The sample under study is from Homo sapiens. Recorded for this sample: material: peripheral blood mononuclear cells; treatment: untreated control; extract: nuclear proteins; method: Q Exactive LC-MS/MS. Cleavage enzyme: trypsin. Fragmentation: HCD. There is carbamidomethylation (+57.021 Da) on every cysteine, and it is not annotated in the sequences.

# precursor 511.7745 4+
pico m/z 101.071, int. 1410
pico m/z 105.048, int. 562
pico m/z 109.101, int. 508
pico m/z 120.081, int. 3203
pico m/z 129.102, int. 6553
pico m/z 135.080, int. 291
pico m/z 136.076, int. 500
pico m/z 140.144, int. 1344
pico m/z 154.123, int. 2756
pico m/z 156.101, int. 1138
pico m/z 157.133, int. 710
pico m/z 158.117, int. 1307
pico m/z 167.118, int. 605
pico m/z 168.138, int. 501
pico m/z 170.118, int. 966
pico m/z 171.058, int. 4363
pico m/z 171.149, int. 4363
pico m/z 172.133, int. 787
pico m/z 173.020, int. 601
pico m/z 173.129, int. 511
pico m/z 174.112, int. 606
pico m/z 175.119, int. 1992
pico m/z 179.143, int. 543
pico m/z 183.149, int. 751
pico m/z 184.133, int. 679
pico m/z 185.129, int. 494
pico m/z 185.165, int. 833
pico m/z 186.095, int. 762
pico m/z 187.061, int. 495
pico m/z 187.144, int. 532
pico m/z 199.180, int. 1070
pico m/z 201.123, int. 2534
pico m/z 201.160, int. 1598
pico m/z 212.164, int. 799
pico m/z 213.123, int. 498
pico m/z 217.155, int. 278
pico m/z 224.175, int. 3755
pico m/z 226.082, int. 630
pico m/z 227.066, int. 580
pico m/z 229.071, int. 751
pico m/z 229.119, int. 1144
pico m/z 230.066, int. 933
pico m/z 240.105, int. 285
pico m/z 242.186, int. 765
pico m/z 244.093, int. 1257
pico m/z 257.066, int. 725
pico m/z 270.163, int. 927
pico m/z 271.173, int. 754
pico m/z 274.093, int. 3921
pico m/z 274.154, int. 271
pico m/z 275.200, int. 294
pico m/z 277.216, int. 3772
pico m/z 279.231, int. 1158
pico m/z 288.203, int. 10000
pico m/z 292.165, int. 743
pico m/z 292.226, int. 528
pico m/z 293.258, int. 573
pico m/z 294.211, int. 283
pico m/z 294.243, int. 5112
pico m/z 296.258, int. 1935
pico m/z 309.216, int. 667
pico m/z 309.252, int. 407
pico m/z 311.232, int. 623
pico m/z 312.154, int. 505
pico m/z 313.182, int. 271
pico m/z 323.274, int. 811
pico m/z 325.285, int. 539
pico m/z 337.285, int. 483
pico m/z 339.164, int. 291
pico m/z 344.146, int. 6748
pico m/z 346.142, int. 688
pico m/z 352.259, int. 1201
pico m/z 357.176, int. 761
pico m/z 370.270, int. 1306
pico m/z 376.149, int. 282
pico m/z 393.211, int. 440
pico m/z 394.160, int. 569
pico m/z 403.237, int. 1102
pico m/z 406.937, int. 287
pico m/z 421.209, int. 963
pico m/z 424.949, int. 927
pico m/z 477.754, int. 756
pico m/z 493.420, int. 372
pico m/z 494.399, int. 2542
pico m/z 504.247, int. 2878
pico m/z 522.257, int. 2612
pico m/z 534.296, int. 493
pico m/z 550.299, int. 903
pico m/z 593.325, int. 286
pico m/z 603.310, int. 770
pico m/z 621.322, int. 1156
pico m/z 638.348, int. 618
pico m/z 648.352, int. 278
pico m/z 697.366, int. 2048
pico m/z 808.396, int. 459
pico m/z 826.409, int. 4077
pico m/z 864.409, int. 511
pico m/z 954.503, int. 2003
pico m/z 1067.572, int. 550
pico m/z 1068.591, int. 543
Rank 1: KYETVQDILKEFFDLR (confident)
PTMs: none
Formula: C95H146N22O28
Matched intensity: 31%
Backbone bonds with an ion: 13 of 15
Organism: Homo sapiens
Precursor neutral mass: 2043.069 Da
Order not fixed by the main ion series: K1-Y2, F13-D14
Peak labels: 101.07 (imm(Q)), 120.08 (imm(F)), 136.08 (imm(Y)), 175.12 (y1), 271.17 (y2-17), 274.15 (b2-18), 288.20 (y2), 292.17 (b2), 357.18 (int(QDI)), 376.15 (int(YET-18)), 393.21 (a3), 394.16 (int(YET)), 421.21 (b3), 477.75 (y7^2+), 504.25 (b4-18), 522.26 (b4), 534.30 (y8^2+), 550.30 (y4), 593.33 (a5), 603.31 (b5-18), 621.32 (b5), 648.35 (y10^2+), 697.37 (y5), 808.40 (y6-18), 826.41 (y6), 864.41 (b7), 954.50 (y7)